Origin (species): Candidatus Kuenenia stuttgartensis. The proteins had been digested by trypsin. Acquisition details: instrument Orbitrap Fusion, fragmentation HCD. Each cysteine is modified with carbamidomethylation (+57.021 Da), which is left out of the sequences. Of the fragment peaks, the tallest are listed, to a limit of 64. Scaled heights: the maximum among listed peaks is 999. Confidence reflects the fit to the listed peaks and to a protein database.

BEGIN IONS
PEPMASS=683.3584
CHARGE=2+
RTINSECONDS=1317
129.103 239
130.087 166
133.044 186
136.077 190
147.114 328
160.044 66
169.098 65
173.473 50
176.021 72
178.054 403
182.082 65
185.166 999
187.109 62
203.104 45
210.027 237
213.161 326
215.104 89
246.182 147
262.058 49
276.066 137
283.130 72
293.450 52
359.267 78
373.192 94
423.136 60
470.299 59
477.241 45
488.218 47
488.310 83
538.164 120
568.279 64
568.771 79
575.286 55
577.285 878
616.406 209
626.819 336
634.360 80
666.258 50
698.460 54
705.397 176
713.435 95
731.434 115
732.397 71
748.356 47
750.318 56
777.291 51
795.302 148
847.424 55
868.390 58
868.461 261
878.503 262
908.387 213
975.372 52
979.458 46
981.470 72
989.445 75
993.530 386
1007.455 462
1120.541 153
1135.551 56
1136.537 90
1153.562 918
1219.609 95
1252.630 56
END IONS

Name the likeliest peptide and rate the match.
LVCDFDKELVK
Match confidence: high

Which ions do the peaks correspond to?
- 129.103: y(1)-H2O
- 130.087: y(1)-NH3
- 133.044: immonium C(cam)
- 147.114: y(1)
- 185.166: a(2)
- 213.161: b(2)
- 246.182: y(2)
- 276.066: int. CD
- 359.267: y(3)
- 373.192: b(3)
- 423.136: int. CDF
- 470.299: y(4)-H2O
- 488.218: b(4)
- 488.310: y(4)
- 538.164: int. CDFD
- 568.279: y(9)-H2O++
- 568.771: y(9)-NH3++
- 577.285: y(9)++
- 616.406: y(5)
- 626.819: y(10)++
- 731.434: y(6)
- 750.318: b(6)
- 878.503: y(7)
- 979.458: a(8)
- 989.445: b(8)-H2O
- 993.530: y(8)
- 1007.455: b(8)
- 1120.541: b(9)
- 1135.551: y(9)-H2O
- 1136.537: y(9)-NH3
- 1153.562: y(9)
- 1219.609: b(10)
- 1252.630: y(10)

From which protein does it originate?
DUF4340 domain-containing protein (KsCSTR_20450, Q1Q2S8, Kuenenia stuttgartiensis), residues 469 to 479; the same sequence is also encoded elsewhere (other genes: 1).

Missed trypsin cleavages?
missed=1; after K7.

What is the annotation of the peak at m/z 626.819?
The annotation at m/z 626.819 is y(10)++, which stands for the last 10 residues (VCDFDKELVK), charge 2+.